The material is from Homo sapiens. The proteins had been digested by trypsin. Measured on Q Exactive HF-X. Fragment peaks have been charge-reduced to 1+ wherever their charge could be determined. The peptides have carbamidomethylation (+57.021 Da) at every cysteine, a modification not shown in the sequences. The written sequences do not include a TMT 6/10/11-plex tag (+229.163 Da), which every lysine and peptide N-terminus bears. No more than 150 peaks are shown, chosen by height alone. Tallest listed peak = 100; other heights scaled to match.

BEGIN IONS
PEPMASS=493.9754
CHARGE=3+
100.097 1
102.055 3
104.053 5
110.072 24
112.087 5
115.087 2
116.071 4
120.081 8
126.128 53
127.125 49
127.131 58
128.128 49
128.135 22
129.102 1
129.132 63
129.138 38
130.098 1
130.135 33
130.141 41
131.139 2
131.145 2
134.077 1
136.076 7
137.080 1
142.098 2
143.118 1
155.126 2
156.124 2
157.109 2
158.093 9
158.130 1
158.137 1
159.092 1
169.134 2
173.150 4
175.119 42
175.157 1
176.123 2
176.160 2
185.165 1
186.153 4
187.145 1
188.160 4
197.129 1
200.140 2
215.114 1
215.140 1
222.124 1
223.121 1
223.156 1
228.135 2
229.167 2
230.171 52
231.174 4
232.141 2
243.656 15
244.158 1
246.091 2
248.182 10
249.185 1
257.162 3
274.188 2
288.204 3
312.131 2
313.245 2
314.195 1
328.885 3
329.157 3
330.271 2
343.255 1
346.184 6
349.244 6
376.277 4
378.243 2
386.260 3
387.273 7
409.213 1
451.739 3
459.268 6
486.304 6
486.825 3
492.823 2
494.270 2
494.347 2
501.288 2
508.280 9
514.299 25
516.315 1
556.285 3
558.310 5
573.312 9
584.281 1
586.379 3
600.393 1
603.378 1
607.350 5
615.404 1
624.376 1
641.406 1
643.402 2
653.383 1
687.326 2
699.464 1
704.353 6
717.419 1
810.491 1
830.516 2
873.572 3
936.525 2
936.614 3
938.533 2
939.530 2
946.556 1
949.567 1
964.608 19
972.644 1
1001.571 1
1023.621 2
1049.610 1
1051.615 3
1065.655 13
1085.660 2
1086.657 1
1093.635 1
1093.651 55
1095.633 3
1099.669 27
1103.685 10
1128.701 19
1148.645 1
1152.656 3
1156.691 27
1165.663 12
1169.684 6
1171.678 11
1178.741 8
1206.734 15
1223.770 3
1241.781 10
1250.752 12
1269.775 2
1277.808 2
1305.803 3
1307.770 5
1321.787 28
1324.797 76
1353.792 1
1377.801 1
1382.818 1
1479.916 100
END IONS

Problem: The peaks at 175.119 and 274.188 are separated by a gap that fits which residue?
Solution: That is a gap of 99.069, so it matches valine (V) (residue mass 99.068).

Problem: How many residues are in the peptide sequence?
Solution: Length: 8 residues.

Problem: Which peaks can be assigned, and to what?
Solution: 102.055 is E immonium | 104.053 is M immonium | 112.087 is R-NH3 immonium | 120.081 is F immonium | 126.128 is reporter ion | 127.125 is reporter ion | 127.131 is reporter ion | 128.128 is reporter ion | 128.135 is reporter ion | 129.132 is reporter ion | 129.138 is reporter ion | 130.135 is reporter ion | 130.141 is reporter ion | 131.139 is reporter ion | 131.145 is reporter ion | 157.109 is y1-H2O | 158.093 is y1-NH3 | 175.119 is y1 | 176.123 is y1 iso1 | 230.171 is whole tag | 231.174 is whole tag iso1 | 257.162 is y2-NH3 | 274.188 is y2 | 349.244 is a1 | 387.273 is y3 | 486.825 is y6 2+ | 508.280 is b2 | 516.315 is y4 | 586.379 is internal VKE | 600.393 is internal KEI | 607.350 is b3 | 699.464 is internal VKEI | 717.419 is internal MVKE | 873.572 is y5 | 936.614 is a4 | 964.608 is b4 | 972.644 is y6 | 1065.655 is a5 | 1093.651 is b5 | 1103.685 is y7 | 1178.741 is a6 | 1206.734 is b6 | 1277.808 is a7 | 1305.803 is b7 | 1479.916 is p

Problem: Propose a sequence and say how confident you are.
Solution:
* FMVKEIVR [99%]

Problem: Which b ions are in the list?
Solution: b2, b3, b4, b5, b6 and b7.

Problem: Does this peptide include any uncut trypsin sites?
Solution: Cleavage was missed after K4, for a total of 1.

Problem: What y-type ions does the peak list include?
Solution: y1, y2, y3, y4, y5, y6 and y7.